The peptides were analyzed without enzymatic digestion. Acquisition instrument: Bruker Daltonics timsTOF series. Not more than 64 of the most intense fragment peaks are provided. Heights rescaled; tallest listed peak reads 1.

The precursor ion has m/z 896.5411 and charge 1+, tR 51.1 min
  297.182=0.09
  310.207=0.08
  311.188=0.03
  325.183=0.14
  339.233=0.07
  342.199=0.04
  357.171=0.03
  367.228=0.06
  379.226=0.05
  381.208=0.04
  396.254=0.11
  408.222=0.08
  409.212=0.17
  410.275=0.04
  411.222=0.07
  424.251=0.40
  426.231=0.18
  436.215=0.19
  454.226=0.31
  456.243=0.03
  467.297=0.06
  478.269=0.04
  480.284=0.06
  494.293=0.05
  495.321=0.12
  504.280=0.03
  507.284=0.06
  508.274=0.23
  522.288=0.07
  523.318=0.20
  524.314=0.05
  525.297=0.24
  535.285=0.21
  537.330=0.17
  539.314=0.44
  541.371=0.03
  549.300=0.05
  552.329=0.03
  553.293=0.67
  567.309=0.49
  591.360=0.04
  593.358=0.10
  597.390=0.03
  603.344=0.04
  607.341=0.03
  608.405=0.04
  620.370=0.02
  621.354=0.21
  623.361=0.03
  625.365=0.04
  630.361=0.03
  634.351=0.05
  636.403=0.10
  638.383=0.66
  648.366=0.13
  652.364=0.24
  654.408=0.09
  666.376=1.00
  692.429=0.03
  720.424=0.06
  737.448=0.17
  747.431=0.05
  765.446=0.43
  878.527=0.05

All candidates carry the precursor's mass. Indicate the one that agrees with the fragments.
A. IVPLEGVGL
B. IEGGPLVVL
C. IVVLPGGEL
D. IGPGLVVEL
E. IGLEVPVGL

B, IEGGPLVVL.

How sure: confident
Annotation: internal-PLV 310.21; internal-GGPL 325.18; b4 357.17; internal-GPLV 367.23; a5 426.23; b5-H2O 436.22; b5 454.23; a6 539.31; b6-H2O 549.30; b6 567.31; y6 597.39; a7 638.38; b7-H2O 648.37; y7 654.41; b7 666.38; a8 737.45; b8-H2O 747.43; b8 765.45; prec-H2O 878.53